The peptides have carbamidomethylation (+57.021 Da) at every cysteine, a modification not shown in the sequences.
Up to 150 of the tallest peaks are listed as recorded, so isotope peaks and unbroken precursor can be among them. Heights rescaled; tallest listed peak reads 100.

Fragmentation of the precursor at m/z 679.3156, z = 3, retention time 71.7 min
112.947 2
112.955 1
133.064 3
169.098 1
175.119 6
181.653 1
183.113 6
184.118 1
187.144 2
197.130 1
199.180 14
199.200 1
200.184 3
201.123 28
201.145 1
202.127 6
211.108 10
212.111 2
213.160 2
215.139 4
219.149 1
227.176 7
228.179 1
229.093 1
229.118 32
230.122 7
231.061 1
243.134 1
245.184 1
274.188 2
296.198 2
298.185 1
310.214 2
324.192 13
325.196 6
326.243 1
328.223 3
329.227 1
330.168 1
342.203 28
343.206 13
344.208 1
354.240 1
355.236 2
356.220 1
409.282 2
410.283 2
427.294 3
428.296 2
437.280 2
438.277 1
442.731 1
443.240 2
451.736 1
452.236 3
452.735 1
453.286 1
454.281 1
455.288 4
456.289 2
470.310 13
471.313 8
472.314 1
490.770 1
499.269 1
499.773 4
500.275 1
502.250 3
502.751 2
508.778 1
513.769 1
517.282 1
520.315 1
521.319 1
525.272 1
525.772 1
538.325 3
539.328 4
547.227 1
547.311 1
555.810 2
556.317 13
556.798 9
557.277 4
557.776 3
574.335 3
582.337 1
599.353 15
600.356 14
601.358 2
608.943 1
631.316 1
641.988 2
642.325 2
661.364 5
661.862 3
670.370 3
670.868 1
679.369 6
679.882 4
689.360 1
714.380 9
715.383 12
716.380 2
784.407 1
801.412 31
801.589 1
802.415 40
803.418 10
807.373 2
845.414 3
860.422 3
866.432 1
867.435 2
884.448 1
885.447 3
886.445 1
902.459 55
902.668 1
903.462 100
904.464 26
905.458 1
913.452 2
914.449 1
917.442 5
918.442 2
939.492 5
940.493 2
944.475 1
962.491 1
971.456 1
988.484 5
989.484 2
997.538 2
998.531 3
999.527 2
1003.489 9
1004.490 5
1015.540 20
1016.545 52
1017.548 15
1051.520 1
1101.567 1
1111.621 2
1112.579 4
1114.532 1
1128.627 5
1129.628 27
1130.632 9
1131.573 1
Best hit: DDLSASNMTIAGGNDGGATLR (fairly high, 90%)
Intensity explained: 16%; Cleavages seen: 8 of 20; Protein's organism: Mycobacterium tuberculosis; Measured neutral mass: 2034.925 Da; Order not shown by the fragments: L3-T9, G13-N14, G16-L20
Marked peaks: 903.462 y19++, 556.317 y6-H2O+, 175.119 y1+, 917.442 y10+, 988.484 y11+, 574.335 y6+, 860.422 y9+, 989.484 y11+ isotope, 918.442 y10+ isotope, 689.360 y7+, 1101.567 y12+, 231.061 b2+, 971.456 y11-NH3+
Likely co-fragmented peptide: EVLLTSDEPVVR, charge 2, m/z 678.87; its peaks: 229.118 b2+, 274.188 y2+, 342.203 b3+, 455.288 b4+, 470.310 y4+, 599.353 y5+, 714.380 y6+, 801.412 y7+, 902.459 y8+, 1015.540 y9+, 1128.627 y10+

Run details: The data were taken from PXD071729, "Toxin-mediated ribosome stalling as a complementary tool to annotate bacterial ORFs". Biological source: Mycobacterium tuberculosis H37Rv. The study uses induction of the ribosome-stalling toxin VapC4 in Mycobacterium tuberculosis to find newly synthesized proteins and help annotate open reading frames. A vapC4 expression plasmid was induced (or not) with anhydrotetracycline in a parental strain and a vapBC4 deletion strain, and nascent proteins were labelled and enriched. Enzyme used for proteolysis: trypsin. The mass spectrometer was Orbitrap Eclipse.